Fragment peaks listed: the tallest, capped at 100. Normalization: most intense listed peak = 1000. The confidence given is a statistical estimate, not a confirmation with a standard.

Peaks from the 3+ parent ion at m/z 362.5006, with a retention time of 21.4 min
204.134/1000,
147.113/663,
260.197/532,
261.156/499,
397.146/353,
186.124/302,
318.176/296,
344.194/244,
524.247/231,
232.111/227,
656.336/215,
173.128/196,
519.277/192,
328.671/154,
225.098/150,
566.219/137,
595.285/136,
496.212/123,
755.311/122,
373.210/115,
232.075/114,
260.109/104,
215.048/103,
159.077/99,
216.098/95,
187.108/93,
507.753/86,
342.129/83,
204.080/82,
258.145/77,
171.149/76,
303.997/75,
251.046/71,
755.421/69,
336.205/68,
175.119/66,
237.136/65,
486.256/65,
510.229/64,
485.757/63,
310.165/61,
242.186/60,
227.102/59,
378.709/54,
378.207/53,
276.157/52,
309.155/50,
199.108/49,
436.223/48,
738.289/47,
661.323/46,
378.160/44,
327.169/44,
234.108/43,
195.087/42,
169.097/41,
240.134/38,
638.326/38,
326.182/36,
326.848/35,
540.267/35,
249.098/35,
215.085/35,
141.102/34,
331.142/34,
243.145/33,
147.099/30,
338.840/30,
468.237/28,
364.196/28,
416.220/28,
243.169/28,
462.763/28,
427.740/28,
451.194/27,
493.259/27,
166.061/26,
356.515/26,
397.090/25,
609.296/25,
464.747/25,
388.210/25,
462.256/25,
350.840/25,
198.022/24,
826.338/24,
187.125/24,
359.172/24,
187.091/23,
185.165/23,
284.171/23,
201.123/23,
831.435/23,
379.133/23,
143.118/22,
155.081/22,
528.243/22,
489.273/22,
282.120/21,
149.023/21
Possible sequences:
* SHPEDFPEK, probability 0.90
Mods: none
Formula: C48H68N12O17
Precursor mass error: -2.4 ppm
Share of listed intensity explained: 14%
Source protein: NADH dehydrogenase [ubiquinone] 1 subunit C2 (NDUFC2, Q02827)
Species: Bos taurus
Neutral mass: 1084.480 Da
Annotation: 147.113 [y1+], 276.157 [y2+], 373.210 [y3+], 187.108 [y3++], 225.098 [b2+], 451.194 [b4+], 566.219 [b5+], 258.145 [y2-H2O+]
Likely co-fragmented peptide: AC[Carbamidomethyl]VVHGSDLK/3 at m/z 362.52, with 232.075 [b2+], 260.197 [y2+], 331.142 [b3+], 462.256 [y4+], 519.277 [y5+], 656.336 [y6+]

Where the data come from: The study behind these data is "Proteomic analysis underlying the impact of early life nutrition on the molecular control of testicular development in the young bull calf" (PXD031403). The origin of the sample is Bos taurus. Conditions of this sample: material: testes parenchyma. The peptides come from proteins digested with trypsin. Note that the data were acquired on Q Exactive with HCD fragmentation.